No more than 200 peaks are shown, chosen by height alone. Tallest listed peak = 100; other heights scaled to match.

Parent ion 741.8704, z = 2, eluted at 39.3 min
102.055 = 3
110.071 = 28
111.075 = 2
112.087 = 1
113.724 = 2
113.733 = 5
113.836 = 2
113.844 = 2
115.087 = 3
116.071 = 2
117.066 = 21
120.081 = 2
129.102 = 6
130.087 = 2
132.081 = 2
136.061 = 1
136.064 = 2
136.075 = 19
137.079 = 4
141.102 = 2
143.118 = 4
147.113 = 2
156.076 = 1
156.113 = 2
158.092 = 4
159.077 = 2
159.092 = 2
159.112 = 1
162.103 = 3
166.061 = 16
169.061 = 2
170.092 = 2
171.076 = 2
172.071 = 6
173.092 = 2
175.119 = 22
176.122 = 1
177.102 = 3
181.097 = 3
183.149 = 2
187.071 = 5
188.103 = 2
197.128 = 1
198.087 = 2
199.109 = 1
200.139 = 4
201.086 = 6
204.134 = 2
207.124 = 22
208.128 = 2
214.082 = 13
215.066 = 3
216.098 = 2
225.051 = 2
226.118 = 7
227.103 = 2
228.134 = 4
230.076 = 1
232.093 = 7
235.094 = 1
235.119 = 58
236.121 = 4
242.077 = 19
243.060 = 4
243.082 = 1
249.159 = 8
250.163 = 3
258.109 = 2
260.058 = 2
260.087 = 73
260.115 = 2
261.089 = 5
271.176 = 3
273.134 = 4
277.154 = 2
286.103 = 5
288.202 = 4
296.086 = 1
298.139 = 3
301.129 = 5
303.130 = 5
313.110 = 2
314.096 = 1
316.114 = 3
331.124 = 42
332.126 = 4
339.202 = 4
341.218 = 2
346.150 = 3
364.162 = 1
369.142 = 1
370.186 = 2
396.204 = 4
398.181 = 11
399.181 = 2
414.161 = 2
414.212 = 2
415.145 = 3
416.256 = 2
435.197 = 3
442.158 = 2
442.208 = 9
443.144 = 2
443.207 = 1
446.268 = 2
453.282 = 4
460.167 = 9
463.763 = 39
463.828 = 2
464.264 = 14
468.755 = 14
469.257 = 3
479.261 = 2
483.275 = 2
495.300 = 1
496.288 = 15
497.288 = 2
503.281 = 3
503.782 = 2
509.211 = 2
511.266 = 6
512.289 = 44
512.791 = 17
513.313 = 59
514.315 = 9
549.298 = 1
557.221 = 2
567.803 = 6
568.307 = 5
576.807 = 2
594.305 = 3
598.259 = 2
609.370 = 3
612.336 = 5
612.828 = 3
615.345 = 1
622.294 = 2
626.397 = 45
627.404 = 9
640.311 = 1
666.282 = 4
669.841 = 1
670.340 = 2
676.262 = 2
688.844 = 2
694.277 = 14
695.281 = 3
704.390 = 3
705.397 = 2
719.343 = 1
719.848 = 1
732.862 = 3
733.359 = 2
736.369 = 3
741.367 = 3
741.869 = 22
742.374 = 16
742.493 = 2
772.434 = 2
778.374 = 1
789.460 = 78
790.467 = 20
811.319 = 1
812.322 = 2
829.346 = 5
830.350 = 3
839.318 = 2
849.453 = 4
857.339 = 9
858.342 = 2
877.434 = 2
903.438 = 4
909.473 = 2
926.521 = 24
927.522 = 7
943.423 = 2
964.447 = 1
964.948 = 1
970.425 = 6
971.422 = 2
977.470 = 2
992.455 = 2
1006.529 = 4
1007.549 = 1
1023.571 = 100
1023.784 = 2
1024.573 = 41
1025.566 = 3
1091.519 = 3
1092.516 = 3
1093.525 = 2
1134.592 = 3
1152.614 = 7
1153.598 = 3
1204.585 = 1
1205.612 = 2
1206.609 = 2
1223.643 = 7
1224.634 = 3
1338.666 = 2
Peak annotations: 175.12 = y1, 288.20 = y2, 416.26 = y3, 513.31 = y4, 626.40 = y5, 789.46 = y6, 926.52 = y7, 463.76 = y7++, 1023.57 = y8, 512.29 = y8++, 1152.61 = y9, 576.81 = y9++, 1223.64 = y10, 1338.67 = y11, 669.84 = y11++, 260.09 = b2, 331.12 = b3, 460.17 = b4, 557.22 = b5, 694.28 = b6, 857.34 = b7, 970.43 = b8, 158.09 = y1-NH3, 271.18 = y2-NH3, 495.30 = y4-H2O, 496.29 = y4-NH3, 609.37 = y5-NH3, 772.43 = y6-NH3, 567.80 = y9-H2O++, 242.08 = b2-H2O, 313.11 = b3-H2O, 442.16 = b4-H2O, 676.26 = b6-H2O, 117.07 = a1, 232.09 = a2, 303.13 = a3, 666.28 = a6, 829.35 = a7, 732.86 = prec-H2O++, 741.87 = prec++, 159.08 = int. DA-CO, 173.09 = int. AE-CO, 187.07 = int. DA, 199.11 = int. EP-CO, 201.09 = int. AE, 207.12 = int. PH-CO, 226.12 = int. PQ, 227.10 = int. EP, 235.12 = int. PH, 249.16 = int. YL-CO, 273.13 = int. HY-CO, 277.15 = int. YL, 298.14 = int. AEP, 301.13 = int. HY, 316.11 = int. DAE, 339.20 = int. LPQ, 346.15 = int. EPH-H2O, 364.16 = int. EPH, 398.18 = int. PHY, 414.21 = int. HYL, 435.20 = int. AEPH, 511.27 = int. PHYL, 102.06 = imm(E), 110.07 = imm(H), 112.09 = imm(R-NH3), 136.08 = imm(Y), 111.08 = imm(H) isotope, 137.08 = imm(Y) isotope, 176.12 = y1 isotope, 208.13 = int. PH-CO isotope, 236.12 = int. PH isotope, 243.08 = b2-H2O isotope, 250.16 = int. YL-CO isotope, 261.09 = b2 isotope, 332.13 = b3 isotope, 399.18 = int. PHY isotope, 464.26 = y7++ isotope, 497.29 = y4-NH3 isotope, 512.79 = y8++ isotope, 514.32 = y4 isotope, 568.31 = y9-H2O++ isotope, 627.40 = y5 isotope, 670.34 = y11++ isotope, 695.28 = b6 isotope, 733.36 = prec-H2O++ isotope, 742.37 = prec++ isotope, 790.47 = y6 isotope, 830.35 = a7 isotope, 858.34 = b7 isotope, 927.52 = y7 isotope, 971.42 = b8 isotope, 1024.57 = y8 isotope
Proposed sequence: [+57.0215]-SDAEPHYLPQLR, probable, 90%
Modifications: carbamidomethylation on the N-terminus
Theoretical neutral mass: 1481.7263 Da
Matched intensity: 79%
Bonds covered: 11 of 11
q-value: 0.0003
Organism: Escherichia coli
Residues the ladder does not order: none

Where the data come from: Species of origin: Escherichia coli. Digestion enzyme: trypsin. The instrument was Q Exactive, and the fragmentation method was HCD.